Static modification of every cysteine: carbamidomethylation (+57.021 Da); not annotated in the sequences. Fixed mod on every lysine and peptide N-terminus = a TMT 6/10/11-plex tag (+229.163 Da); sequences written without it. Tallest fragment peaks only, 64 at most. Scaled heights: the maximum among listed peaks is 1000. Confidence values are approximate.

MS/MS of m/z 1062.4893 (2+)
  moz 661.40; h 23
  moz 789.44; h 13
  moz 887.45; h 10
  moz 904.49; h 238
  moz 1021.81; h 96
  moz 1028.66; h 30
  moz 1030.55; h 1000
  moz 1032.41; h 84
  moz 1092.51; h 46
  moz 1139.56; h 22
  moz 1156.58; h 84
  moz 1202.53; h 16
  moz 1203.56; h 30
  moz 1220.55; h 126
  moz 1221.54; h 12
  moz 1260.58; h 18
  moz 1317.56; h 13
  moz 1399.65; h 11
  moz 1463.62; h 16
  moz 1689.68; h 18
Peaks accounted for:
1092.51,y9
1220.55,y10
1463.62,y12
661.40,b4
904.49,b6
1032.41,b7
1260.58,b9
1689.68,b13
1202.53,y10-H2O
1203.56,y10-NH3
887.45,b6-NH3
1221.54,y10 13C
Best hit: NTSEQDQPMGGWEM(ox)IR
P(correct): 90%
Modified residues: oxidation on M14
Molecular formula: C85[13C]4H139N24[15N]O31S2
Error: +1.2 ppm
Intensity explained: 33%
Organism: Homo sapiens
Neutral mass: 2122.964 Da

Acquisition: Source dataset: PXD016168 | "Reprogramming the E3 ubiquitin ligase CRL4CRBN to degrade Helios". Organism: Homo sapiens. Sample conditions: run type: fraction series; strain: Jurkat; material: cells; health: T-cell acute lymphoblastic leukemia cell line; time: 4 hours; tmt channels: vehicle (DMSO) x3, ALV1 1 µM, ALV2 1 µM; fraction: 3. The peptides result from digestion with trypsin. Acquisition details: instrument Orbitrap Fusion Lumos, fragmentation CID. Fragment tolerance: 0.5 m/z.